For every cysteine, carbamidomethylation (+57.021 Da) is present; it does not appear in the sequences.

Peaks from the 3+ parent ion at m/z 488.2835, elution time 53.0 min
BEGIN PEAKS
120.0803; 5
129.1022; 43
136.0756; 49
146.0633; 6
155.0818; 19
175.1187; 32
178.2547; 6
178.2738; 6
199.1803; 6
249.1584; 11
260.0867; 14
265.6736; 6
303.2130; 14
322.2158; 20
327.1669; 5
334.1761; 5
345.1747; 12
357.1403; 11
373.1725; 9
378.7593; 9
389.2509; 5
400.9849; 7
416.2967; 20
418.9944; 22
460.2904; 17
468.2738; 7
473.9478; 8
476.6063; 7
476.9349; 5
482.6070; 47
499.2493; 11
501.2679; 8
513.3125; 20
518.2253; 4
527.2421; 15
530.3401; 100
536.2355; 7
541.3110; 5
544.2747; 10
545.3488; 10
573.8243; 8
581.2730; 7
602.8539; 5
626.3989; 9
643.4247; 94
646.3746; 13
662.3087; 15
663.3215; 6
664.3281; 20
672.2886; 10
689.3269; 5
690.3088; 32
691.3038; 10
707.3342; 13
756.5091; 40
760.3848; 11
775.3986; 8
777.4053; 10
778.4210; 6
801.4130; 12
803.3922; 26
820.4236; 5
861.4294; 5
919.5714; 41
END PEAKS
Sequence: (+43.01)-KSDGIYIINLKR
Match probability: 90%
Other contenders: none found
Monoisotopic mass: 1461.8304 Da | Mass error: -1.2 ppm | Matched intensity: 67% | Backbone bonds with an ion: 10 of 11 | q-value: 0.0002 | Protein: Small ribosomal subunit protein uS2 (Rpsa, P14206) | Protein positions: 42-53 | Species: Mus musculus | Residues the ladder does not order: G4-I5
Fragment assignments:
530.3401: y4
643.4247: y5
136.0756: imm. Y
482.6070: precursor-NH3+++
919.5714: y7
756.5091: y6
690.3088: b6-NH3
175.1187: y1
803.3922: b7-NH3
322.2158: y5++
416.2967: y3
513.3125: y4-NH3
460.2904: y7++
527.2421: b5-NH3
303.2130: y2
260.0867: int SDG
646.3746: y11++
707.3342: b6
357.1403: b3-NH3
544.2747: b5
545.3488: y9++
626.3989: y5-NH3
373.1725: int SDGI
378.7593: y6++
265.6736: y4++
602.8539: y10++
334.1761: int GIY
820.4236: b7
689.3269: b6-H2O

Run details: Derived from Mus musculus. Conditions of this sample: material: liver; time: adult; extract: 80S ribosome (monosome) proteins. The proteins had been digested by trypsin. Data were collected with HCD fragmentation on Orbitrap Fusion Lumos.